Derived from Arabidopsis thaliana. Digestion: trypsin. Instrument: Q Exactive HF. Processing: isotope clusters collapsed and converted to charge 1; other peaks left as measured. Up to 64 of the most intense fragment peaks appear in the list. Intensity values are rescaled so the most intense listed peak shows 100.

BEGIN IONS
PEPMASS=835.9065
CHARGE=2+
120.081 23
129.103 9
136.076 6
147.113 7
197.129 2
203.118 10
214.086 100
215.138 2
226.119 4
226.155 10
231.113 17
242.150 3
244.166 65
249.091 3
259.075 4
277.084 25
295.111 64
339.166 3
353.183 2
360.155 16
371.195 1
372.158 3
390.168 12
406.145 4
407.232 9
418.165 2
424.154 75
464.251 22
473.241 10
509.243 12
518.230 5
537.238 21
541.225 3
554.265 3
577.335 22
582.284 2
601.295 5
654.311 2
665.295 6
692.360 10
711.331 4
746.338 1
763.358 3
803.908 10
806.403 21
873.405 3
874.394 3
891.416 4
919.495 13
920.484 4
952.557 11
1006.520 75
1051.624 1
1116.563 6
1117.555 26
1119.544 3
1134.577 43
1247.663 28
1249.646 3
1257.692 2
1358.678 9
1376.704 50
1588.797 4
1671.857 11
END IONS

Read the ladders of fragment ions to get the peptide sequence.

Precursor m/z = 835.9065, charge = 2+, neutral mass = 1669.798 Da.

The y series is read from the C-terminus and starts from water plus a proton (19.018):
y1 147.113: +128.095 = K
y2 244.166: +97.053 = P
y3 407.232: +163.066 = Y
y4 464.251: +57.019 = G
y5 577.335: +113.084 = L/I
y6 692.360: +115.025 = D
y7 806.403: +114.043 = N
y8 919.495: +113.092 = L/I
y9 1006.520: +87.025 = S
y10 1134.577: +128.057 = Q
y11 1247.663: +113.086 = L/I
y12 1376.704: +129.041 = E
Final y -> MH+: 294.10 = maybe F + M(+15.99), or M + Y; order not shown

For the b series, read from the N-terminus and start from a proton (1.007):
b2 295.111: +294.104 = maybe F + M(+15.99), or M + Y; order not shown
b3 424.154: +129.043 = E
b4 537.238: +113.084 = L/I
b5 665.295: +128.057 = Q

Reading, N- to C-terminus: [294.104 Da]ELQSLNDLGYPK (unresolved stretches are given as masses). Leu and Ile weigh the same, so both are written L.

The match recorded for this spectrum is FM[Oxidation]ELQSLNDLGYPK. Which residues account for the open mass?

294.104 Da is FM[Oxidation], whose residues add up to 294.104.
Total: 1669.802 Da calculated, 1669.798 Da from the precursor.

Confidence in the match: 0.99
Explained peaks: 147.113 is y1; 244.166 is y2; 407.232 is y3; 464.251 is y4; 577.335 is y5; 692.360 is y6; 806.403 is y7; 919.495 is y8; 1006.520 is y9; 1134.577 is y10; 1247.663 is y11; 1376.704 is y12; 295.111 is b2; 424.154 is b3; 537.238 is b4; 665.295 is b5; 129.103 is y1-H2O; 226.155 is y2-H2O; 1116.563 is y10-H2O; 1117.555 is y10-NH3; 231.113 is b2-CH4SO; 360.155 is b3-CH4SO; 406.145 is b3-H2O; 473.241 is b4-CH4SO; 601.295 is b5-CH4SO; 509.243 is a4; 803.908 is prec-CH4SO++; 242.150 is internal-LQ; 249.091 is internal-M[Oxidation]E-CO; 259.075 is internal-M[Oxidation]E-H2O; 277.084 is internal-M[Oxidation]E; 353.183 is internal-ELQ-H2O; 371.195 is internal-ELQ; 372.158 is internal-M[Oxidation]EL-H2O; 390.168 is internal-M[Oxidation]EL; 518.230 is internal-M[Oxidation]ELQ; 120.081 is Imm-F; 136.076 is Imm-Y